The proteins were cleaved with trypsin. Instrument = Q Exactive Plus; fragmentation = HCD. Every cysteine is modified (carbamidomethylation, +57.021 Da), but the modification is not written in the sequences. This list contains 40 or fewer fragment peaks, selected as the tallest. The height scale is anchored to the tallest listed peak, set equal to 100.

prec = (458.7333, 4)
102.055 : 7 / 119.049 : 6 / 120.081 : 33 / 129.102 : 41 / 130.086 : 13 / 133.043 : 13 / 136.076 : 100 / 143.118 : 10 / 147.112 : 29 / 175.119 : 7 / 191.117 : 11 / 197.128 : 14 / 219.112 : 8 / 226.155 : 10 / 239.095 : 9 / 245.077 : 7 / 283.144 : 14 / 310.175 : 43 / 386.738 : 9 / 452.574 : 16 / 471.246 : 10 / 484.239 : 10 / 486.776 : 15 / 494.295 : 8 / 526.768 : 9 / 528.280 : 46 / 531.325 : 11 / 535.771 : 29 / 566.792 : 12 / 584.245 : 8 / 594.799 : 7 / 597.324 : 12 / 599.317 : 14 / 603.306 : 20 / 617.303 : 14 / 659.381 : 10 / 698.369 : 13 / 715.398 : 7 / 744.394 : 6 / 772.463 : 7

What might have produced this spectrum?
KPEEITKDEYAAFYK (almost certain)

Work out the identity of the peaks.
y1 +K 147.112, y2 +Y 310.175, y4 +AF 528.280, y5 +A 599.317, b2 +KP 226.155, b4 +EE 484.239, b5 +I 597.324, b6 +T 698.369, b8++ +KD 471.246, b9++ +E 535.771, b10++ +Y 617.303, y1-H2O 129.102, y1-NH3 130.086, b9-H2O++ 526.768, int. AF-CO 191.117, int. AF 219.112, int. DE 245.077, imm(E) 102.055, imm(F) 120.081, imm(Y) 136.076